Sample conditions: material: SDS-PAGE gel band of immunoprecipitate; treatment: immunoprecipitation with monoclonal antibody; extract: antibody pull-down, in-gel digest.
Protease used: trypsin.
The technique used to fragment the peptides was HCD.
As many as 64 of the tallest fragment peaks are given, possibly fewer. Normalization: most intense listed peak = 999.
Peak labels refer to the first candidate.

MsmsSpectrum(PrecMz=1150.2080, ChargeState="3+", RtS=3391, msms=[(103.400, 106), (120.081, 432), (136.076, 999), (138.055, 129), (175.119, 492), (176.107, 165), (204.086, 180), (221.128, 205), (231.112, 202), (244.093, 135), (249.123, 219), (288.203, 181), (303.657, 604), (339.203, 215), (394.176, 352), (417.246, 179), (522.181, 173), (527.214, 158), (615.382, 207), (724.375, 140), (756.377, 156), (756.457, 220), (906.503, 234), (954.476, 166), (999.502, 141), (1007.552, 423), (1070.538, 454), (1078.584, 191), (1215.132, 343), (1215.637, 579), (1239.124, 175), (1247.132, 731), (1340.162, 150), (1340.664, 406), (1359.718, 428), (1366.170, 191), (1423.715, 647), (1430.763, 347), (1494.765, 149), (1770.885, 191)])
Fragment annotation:
imm. F: 120.081
imm. Y: 136.076
y1: 175.119
a2: 221.128
b2-H2O: 231.112
internal DQ: 244.093
b2: 249.123
y2: 288.203
internal PIQ: 339.203
b3-H2O: 394.176
y3: 417.246
internal YDQD: 522.181
b4: 527.214
y5: 615.382
internal PIQTFH: 724.375
y7: 906.503
y8: 1007.552
y9: 1078.584
y21-CH4SO++: 1215.132
y21-CH4SO++ isotope: 1215.637
y21++: 1247.132
y23++: 1340.162
y23++ isotope: 1340.664
y12-CH4SO: 1359.718
y12: 1423.715
y13-CH4SO: 1430.763
y13: 1494.765
Sequences that fit:
#1 FTYDQDGEPIQTFHFQAPTM[Oxidation]ATYQVVELR	90%
PTMs: oxidation on M20; Calculated mass: 3447.6082 Da; Cleavages seen: 13 of 28; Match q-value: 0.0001; Organism: Homo sapiens; Order not fixed by the main ion series: F1-T2, Y3-D4, Q5-D6, G7-E8, P9-Q16, P18-M20, Y23-Q24